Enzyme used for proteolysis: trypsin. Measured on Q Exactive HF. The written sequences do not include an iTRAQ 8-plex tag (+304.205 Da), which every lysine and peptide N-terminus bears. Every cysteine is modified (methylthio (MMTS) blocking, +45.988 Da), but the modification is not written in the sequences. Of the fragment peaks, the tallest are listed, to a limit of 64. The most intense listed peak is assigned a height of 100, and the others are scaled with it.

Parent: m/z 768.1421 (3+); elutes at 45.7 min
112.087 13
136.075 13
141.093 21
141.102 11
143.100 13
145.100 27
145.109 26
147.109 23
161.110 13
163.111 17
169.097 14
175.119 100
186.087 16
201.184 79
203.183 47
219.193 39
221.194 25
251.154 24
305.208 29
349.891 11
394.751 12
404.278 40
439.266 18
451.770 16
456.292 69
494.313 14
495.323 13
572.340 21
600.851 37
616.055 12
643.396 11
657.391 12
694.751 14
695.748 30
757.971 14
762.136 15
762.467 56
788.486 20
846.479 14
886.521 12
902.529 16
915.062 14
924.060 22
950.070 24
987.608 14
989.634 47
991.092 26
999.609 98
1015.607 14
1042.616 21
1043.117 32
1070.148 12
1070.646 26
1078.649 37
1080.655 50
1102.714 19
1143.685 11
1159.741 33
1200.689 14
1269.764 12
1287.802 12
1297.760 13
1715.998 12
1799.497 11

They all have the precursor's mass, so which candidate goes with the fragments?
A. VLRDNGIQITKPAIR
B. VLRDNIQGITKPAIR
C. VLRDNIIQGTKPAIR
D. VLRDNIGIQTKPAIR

B, VLRDNIQGITKPAIR. Tally of matched b and y ions: 16 for A, 21 for B, 15 for C and 15 for D.

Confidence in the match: 99%
Assignments: y1 175.119, y4 456.292, y6 989.634, y6++ 495.323, y7 1102.714, y8 1159.741, y9 1287.802, y11++ 757.971, y14++ 950.070, b1 404.278, b4 788.486, b4++ 394.751, b5 902.529, b5++ 451.770, b6 1015.607, b7 1143.685, b7++ 572.340, b8 1200.689, b8++ 600.851, b9++ 657.391, b11++ 924.060, y4-NH3 439.266, b11-H2O++ 915.062, b13-NH3++ 999.609, precursor-H2O+++ 762.136, precursor-NH3+++ 762.467, internal PA-CO 141.102, internal PA 169.097, internal QG 186.087, R-NH3 immonium 112.087